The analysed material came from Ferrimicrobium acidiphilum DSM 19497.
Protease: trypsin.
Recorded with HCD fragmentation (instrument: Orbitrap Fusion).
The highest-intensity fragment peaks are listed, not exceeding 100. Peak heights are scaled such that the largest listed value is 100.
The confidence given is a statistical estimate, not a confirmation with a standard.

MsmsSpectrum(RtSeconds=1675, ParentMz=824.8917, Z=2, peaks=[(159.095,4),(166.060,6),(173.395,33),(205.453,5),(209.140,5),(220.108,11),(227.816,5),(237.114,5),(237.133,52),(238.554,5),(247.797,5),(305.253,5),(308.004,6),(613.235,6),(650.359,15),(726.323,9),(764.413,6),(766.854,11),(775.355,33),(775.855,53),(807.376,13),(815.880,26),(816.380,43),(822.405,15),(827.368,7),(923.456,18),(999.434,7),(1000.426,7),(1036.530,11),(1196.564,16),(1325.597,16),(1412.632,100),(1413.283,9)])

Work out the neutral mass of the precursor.
Take the m/z, subtract 1.00728, multiply what remains by 2, and you get 1647.769 Da.

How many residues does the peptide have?
Length: 15 residues.

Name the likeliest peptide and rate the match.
{"VHSEC[Carbamidomethyl]LTGDAFGSLR": "firm"}

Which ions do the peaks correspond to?
650.36  y6
822.41  y8
923.46  y9
1036.53  y10
1196.56  y11
1325.60  y12
1412.63  y13
775.36  y14^2
237.13  b2
613.24  b5
726.32  b6
827.37  b7
766.85  y14-17^2
209.14  a2
815.88  parent-18^2
816.38  parent-17^2
775.86  y14^2+i

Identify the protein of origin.
Riboflavin biosynthesis protein RibBA (ribBA, A0A0D8FSS6), residues 256 to 270.

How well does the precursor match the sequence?
Error +0.8 ppm vs. calculated m/z 824.8910.